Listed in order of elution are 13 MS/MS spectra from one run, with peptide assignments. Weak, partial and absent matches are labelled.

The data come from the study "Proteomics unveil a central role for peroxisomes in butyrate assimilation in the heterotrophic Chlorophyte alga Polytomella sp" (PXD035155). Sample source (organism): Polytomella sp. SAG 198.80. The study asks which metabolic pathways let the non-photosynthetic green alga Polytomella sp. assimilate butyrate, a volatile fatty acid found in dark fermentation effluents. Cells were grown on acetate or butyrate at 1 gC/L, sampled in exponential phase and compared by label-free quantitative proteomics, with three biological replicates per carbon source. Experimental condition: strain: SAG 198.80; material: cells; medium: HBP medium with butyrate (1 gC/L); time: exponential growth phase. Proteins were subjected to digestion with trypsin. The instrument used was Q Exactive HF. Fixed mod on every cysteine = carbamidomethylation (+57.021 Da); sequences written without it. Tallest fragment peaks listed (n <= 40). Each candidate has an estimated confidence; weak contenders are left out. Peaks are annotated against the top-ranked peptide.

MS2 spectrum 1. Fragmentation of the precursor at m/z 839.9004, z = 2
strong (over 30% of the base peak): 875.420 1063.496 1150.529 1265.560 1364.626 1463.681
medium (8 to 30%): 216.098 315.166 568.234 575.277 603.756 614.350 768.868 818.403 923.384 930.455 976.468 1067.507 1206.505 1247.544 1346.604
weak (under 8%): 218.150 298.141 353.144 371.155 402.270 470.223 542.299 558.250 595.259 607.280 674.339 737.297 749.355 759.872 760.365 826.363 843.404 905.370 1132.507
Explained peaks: 218.150 is y2 +AK | 402.270 is y4 +AI | 614.350 is y6 +PD | 930.455 is y9 +SND | 1067.507 is y10 +H | 768.868 is y15²⁺ | 749.355 is b8 | 575.277 is y11-NH3²⁺ | 1364.626 is y13-H2O | 371.155 is int. PGSE | 470.223 is int. PGSEV | 607.280 is int. PGSEVH
Candidate: AAPGSEVHSNDPDAIAK
Conf.: high, 90%
Formula: C70H111N21O27; Mass error: -5.7 ppm; Matched intensity: 29%; Cleavages seen: 6 of 16

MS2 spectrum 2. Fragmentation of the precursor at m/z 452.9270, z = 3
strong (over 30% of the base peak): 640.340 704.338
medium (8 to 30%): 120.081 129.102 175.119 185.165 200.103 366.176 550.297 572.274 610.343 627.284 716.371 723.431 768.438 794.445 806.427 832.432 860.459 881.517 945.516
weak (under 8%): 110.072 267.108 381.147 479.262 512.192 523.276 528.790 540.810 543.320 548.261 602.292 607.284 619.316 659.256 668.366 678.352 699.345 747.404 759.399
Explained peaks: 175.119 is y1 +R | 607.284 is y5 | 704.338 is y6 +P | 832.432 is y7 +K | 945.516 is y8 +L | 640.340 is y6-CH4SO | 768.438 is y7-CH4SO | 881.517 is y8-CH4SO | 185.165 is a2
Candidate: LVAQLKPADM[Oxidation]VR
Conf.: high, 90%
Formula: C59H105N17O17S; Mass error: -0.2 ppm; Matched intensity: 52%; Cleavages seen: 5 of 11

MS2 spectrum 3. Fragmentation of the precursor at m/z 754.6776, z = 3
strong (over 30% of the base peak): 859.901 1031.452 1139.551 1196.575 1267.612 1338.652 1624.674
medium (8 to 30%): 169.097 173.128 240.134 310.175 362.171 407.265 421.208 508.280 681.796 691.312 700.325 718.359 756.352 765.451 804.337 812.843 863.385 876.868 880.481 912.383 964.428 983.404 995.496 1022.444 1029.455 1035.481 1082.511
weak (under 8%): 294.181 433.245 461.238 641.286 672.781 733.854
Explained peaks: 310.175 is y2 +YK | 700.325 is y5 +FDQ | 863.385 is y6 +Y | 964.428 is y7 +T | 1035.481 is y8 +A | 733.854 is y11²⁺ +RFQ | 859.901 is y13²⁺ +HD | 1031.452 is y16²⁺ +NND | 421.208 is y3-NH3 | 1022.444 is y16-H2O²⁺ | 641.286 is b11-NH3²⁺ | 691.312 is b12-H2O²⁺ | 173.128 is a2
Candidate: TVNNDHDRFQATYFDQYK
Conf.: high, 90%
Formula: C100H140N28O33; Mass error: -1.2 ppm; Matched intensity: 28%; Cleavages seen: 8 of 17
Likely also present: APAAGGSDDGTTVFIK [z=2] - 169.097 is b2 | 240.134 is b3 | 407.265 is y3 | 765.451 is y7 | 995.496 is y9 | 1139.551 is y11 | 1196.575 is y12 | 1267.612 is y13 | 1338.652 is y14

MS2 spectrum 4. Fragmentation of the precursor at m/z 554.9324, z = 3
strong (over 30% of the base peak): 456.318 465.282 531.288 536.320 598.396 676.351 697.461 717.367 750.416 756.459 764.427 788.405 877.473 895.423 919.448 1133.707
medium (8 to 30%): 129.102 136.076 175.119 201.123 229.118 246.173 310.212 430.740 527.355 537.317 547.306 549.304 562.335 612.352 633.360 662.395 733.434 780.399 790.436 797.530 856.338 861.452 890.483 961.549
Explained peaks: 547.306 is y5 | 676.351 is y6 +E | 890.483 is y8 +TI | 129.102 is y1-H2O | 201.123 is y4-NH3²⁺ | 856.338 is b8-H2O
Candidate: QGDQSQETIEEAISK
Conf.: low, 60%

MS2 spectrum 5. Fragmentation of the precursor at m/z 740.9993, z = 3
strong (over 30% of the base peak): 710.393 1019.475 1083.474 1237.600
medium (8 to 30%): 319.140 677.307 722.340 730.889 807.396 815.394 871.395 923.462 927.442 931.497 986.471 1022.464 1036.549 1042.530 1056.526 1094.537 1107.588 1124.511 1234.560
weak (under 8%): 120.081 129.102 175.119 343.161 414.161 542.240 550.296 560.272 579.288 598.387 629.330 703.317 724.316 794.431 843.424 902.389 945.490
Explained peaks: 175.119 is y1 +R | 579.288 is y4 +EM[Oxidation]K | 871.395 is y6 +YE | 1083.474 is y8 +PD | 542.240 is y8²⁺ | 902.389 is y14²⁺ | 319.140 is b3 +NGF | 807.396 is y6-CH4SO | 1019.475 is y8-CH4SO | 1234.560 is y10-CH4SO | 343.161 is int. LND | 120.081 is immonium F
Candidate: NGFVLNDYSQPDYEEM[Oxidation]KR
Conf.: high, 90%
Formula: C96H141N25O34S; Mass error: -1.5 ppm; Matched intensity: 44%; Cleavages seen: 6 of 17

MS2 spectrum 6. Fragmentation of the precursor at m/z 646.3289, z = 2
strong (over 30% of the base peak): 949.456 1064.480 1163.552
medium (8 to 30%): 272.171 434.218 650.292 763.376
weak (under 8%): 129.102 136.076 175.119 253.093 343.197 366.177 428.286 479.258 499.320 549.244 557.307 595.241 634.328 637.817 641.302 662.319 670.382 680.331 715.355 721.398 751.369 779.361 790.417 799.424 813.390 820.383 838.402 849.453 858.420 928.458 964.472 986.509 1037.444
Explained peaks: 175.119 is y1 +R | 434.218 is y3 +QM | 549.244 is y4 +D | 650.292 is y5 +T | 763.376 is y6 +L | 949.456 is y7 +W | 1064.480 is y8 +D | 1163.552 is y9 +V | 343.197 is b3 +KVD | 637.817 is prec-NH3²⁺
Candidate: KVDWLTDQMR
Conf.: very high, 99%
Formula: C56H90N16O17S; Mass error: +3.2 ppm; Matched intensity: 66%; Cleavages seen: 8 of 9

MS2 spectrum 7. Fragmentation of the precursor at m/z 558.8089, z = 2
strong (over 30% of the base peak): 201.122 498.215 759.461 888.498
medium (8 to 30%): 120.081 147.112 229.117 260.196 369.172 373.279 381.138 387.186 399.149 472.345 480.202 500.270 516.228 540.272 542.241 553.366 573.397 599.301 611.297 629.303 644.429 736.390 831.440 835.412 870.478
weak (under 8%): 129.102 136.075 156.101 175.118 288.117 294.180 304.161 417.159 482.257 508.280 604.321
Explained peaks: 147.112 is y1 +K | 260.196 is y2 +I | 373.279 is y3 +L | 472.345 is y4 +V | 573.397 is y5 +T | 644.429 is y6 +A | 759.461 is y7 +D | 888.498 is y8 +E | 229.117 is b2 +DI | 129.102 is y1-H2O | 201.122 is a2 | 288.117 is int. DAT | 387.186 is int. DATV | 417.159 is int. EDAT
Candidate: DIEDATVLIK
Conf.: very high, 99%
Formula: C49H85N11O18; Mass error: -3.7 ppm; Matched intensity: 54%; Cleavages seen: 8 of 9

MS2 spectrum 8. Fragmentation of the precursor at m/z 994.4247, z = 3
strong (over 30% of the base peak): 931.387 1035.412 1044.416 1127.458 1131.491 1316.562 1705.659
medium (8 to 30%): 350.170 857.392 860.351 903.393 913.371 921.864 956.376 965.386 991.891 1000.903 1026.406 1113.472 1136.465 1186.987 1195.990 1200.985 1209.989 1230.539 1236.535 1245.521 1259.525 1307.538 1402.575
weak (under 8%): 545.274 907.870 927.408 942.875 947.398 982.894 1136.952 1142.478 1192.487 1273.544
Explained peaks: 350.170 is y3 +PSF | 860.351 is b7 | 931.387 is b8 +A | 1142.478 is b10 +PN | 1273.544 is b11 +M | 1402.575 is b12 +E | 1705.659 is b15 +TSD | 921.864 is b16²⁺ +H | 965.386 is b17²⁺ +S | 1000.903 is b18²⁺ +A | 1044.416 is b19²⁺ +S | 1136.465 is b21²⁺ +PS | 1209.989 is b22²⁺ +F | 1259.525 is b23²⁺ +V | 1316.562 is b24²⁺ +N | 545.274 is y5-H2O | 913.371 is b8-H2O | 956.376 is b17-H2O²⁺ | 991.891 is b18-H2O²⁺ | 1035.412 is b19-H2O²⁺ | 1127.458 is b21-H2O²⁺ | 1200.985 is b22-H2O²⁺ | 1307.538 is b24-H2O²⁺ | 903.393 is a8 | 1245.521 is a11
Candidate: EMDRDVNAPNMETSDHSASPSFVNPSF
Conf.: very high, 99%
Formula: C124H185N35O47S2; Mass error: -2.7 ppm; Matched intensity: 71%; Cleavages seen: 14 of 26

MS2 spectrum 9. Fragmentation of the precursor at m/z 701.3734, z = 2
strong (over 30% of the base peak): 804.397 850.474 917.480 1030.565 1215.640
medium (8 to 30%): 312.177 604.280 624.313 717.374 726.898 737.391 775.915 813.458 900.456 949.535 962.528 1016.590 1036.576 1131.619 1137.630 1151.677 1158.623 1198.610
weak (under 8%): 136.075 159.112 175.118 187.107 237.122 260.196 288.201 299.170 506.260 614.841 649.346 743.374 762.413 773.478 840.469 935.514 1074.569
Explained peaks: 175.118 is y1 +R | 624.313 is y5 | 737.391 is y6 +L | 850.474 is y7 +I | 949.535 is y8 +V | 1036.576 is y9 +S | 1137.630 is y10 +T | 237.122 is a2 | 136.075 is immonium Y
Candidate: TYTSVILFTSNR
Conf.: very high, 99%
Formula: C63H100N16O20; Mass error: +1.6 ppm; Matched intensity: 22%; Cleavages seen: 7 of 11

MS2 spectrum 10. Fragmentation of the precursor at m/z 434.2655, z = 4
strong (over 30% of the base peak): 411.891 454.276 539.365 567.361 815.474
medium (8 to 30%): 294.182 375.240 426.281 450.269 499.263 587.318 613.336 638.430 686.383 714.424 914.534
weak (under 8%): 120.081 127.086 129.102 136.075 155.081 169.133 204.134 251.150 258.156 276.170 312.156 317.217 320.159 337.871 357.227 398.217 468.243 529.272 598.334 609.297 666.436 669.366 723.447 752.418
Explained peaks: 204.134 is y2 +GK | 317.217 is y3 +I | 714.424 is y6 +FLH | 815.474 is y7 +T | 914.534 is y8 +V | 337.871 is y9³⁺ +P | 258.156 is b2 +TR | 454.276 is b4 +PV | 567.361 is b5 +L | 666.436 is b6 +V | 723.447 is b7 +G | 129.102 is y1-H2O | 426.281 is a4 | 539.365 is a5 | 638.430 is a6 | 127.086 is int. GP-CO | 155.081 is int. GP | 251.150 is int. LH | 398.217 is int. FLH | 499.263 is int. TFLH | 120.081 is immonium F
Candidate: TRPVLVGPVTFLHIGK
Conf.: very high, 98%
Formula: C82H136N22O19; Mass error: -1.3 ppm; Matched intensity: 69%; Cleavages seen: 10 of 15
Likely also present: FKVPDVYGVFK [z=3] - 276.170 is b2 | 294.182 is y2 | 375.240 is b3 | 450.269 is y4 | 587.318 is b5 | 613.336 is y5 | 686.383 is b6

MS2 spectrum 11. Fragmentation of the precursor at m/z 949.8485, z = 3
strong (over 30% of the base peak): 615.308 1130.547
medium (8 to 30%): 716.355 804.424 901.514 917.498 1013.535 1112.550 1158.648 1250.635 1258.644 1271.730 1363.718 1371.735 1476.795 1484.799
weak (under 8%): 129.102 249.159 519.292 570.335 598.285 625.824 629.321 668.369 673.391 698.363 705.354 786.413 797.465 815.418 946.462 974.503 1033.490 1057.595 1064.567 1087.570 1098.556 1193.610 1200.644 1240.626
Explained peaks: 615.308 is y6 | 716.355 is y7 +T | 815.418 is y8 +V | 946.462 is y9 +M | 1033.490 is y10 +S | 1130.547 is y11 +P | 1258.644 is y12 +K | 1371.735 is y13 +L | 1484.799 is y14 +L | 705.354 is b6 | 804.424 is b7 +V | 917.498 is b8 +L | 1064.567 is b9 +F | 1193.610 is b10 +E | 1250.635 is b11 +G | 625.824 is b11²⁺ | 1363.718 is b12 +I | 1476.795 is b13 +L | 129.102 is y1-H2O | 598.285 is y6-NH3 | 1112.550 is y11-H2O | 1240.626 is y12-H2O | 786.413 is b7-H2O | 1057.595 is b19-H2O²⁺ | 249.159 is a2
Candidate: YLADNKVLFEGILLKPSMVTPGAENK
Conf.: very high, 99%
Formula: C130H211N31O38S; Mass error: -0.5 ppm; Matched intensity: 78%; Cleavages seen: 15 of 25

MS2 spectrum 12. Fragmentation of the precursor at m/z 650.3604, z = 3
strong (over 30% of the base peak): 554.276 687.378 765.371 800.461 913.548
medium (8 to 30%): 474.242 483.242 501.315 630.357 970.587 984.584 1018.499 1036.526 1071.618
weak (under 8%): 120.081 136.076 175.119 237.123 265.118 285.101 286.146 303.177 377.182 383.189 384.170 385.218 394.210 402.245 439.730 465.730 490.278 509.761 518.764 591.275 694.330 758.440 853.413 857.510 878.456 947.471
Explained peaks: 175.119 is y1 +R | 303.177 is y3 +GA | 402.245 is y4 +V | 501.315 is y5 +V | 630.357 is y6 +E | 687.378 is y7 +G | 800.461 is y8 +I | 913.548 is y9 +L | 984.584 is y10 +A | 1071.618 is y11 +S | 285.101 is b2 +M[Oxidation]H | 384.170 is b3 +V | 483.242 is b4 +V | 554.276 is b5 +A | 765.371 is b7 +PN | 383.189 is b7²⁺ | 878.456 is b8 +L | 439.730 is b8²⁺ | 1036.526 is b10 +SA | 518.764 is b10²⁺ | 385.218 is y4-NH3 | 490.278 is b5-CH4SO | 947.471 is b9-H2O | 474.242 is b9-H2O²⁺ | 509.761 is b10-H2O²⁺
Candidate: M[Oxidation]HVVAPNLSALIGEVVGAR
Conf.: very high, 99%
Formula: C85H145N25O25S; Mass error: +1.5 ppm; Matched intensity: 87%; Cleavages seen: 15 of 18

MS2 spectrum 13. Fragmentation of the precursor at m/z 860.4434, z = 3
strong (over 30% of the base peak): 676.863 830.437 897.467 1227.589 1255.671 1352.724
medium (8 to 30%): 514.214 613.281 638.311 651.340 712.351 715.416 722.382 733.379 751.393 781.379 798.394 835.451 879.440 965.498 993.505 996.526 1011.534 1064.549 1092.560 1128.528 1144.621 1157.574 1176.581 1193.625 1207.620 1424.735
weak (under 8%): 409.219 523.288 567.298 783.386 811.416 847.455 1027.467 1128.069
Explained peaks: 523.288 is y4 | 638.311 is y5 +D | 751.393 is y6 +L | 1011.534 is y8 +LF | 1255.671 is y10 +PF | 1352.724 is y11 +P | 676.863 is y11²⁺ | 798.394 is b8 | 897.467 is b9 +V | 996.526 is b10 +V | 1227.589 is b12 +CA | 733.379 is y6-H2O | 783.386 is y13-H2O²⁺ | 781.379 is b8-NH3 | 879.440 is b9-H2O | 514.214 is int. PSDVD | 613.281 is int. PSDVDV | 715.416 is int. PPFLFL
Candidate: GKVPSDVDVVCAPPFLFLDYVNK
Conf.: high, 90%
Formula: C120H183N27O34S; Mass error: -2.2 ppm; Matched intensity: 62%; Cleavages seen: 9 of 22